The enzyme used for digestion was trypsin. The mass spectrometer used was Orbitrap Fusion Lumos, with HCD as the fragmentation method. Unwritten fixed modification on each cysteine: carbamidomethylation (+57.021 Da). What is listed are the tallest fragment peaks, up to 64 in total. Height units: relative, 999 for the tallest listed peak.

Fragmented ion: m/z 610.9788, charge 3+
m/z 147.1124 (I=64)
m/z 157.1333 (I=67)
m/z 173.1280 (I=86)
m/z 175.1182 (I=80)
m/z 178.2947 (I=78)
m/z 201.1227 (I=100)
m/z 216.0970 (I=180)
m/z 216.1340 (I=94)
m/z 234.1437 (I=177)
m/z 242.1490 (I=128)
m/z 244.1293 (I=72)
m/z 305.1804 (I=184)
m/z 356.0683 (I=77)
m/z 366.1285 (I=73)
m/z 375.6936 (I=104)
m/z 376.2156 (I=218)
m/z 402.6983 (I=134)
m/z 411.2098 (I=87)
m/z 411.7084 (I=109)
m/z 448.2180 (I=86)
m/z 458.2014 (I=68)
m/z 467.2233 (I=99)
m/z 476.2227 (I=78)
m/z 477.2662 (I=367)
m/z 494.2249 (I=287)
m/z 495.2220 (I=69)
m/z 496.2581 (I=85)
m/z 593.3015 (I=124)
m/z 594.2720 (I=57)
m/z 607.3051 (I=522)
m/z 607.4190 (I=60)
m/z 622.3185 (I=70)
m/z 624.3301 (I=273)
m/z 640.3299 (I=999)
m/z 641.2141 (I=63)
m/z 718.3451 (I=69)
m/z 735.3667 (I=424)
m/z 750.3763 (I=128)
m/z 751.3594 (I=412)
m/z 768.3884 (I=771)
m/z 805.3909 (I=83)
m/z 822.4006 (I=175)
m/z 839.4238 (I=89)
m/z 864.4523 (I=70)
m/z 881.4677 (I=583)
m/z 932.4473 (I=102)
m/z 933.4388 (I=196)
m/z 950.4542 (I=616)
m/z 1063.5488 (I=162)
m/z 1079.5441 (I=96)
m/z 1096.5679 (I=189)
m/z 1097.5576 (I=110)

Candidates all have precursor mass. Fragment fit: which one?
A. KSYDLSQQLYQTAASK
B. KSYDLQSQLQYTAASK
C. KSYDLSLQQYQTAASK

KSYDLQSQLQYTAASK, listed as B. Match counts for b and y ions: 14 for A, 17 for B and 10 for C.

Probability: 0.99
Fragment ions: 640.33 -> y6 | 768.39 -> y7 | 950.45 -> b8 | 881.47 -> y8 | 607.31 -> b5 | 735.37 -> b6 | 751.36 -> y7-NH3 | 477.27 -> y5 | 494.22 -> b4 | 376.22 -> y4 | 933.44 -> b8-NH3 | 1096.57 -> y10 | 305.18 -> y3 | 216.10 -> internal-QS | 234.14 -> y2 | 822.40 -> b7 | 1063.55 -> b9 | 402.70 -> b7-H2O^2 | 242.15 -> internal-LQ | 750.38 -> y7-H2O | 411.71 -> b7^2 | 375.69 -> y7-H2O^2 | 932.45 -> b8-H2O | 467.22 -> b8-NH3^2 | 1079.54 -> y10-NH3 | 216.13 -> b2 | 496.26 -> y9-H2O^2 | 476.22 -> b4-H2O | 366.13 -> internal-SYD | 244.13 -> internal-TAA | 622.32 -> y6-H2O | 864.45 -> y8-NH3 | 718.35 -> b6-NH3 | 147.11 -> y1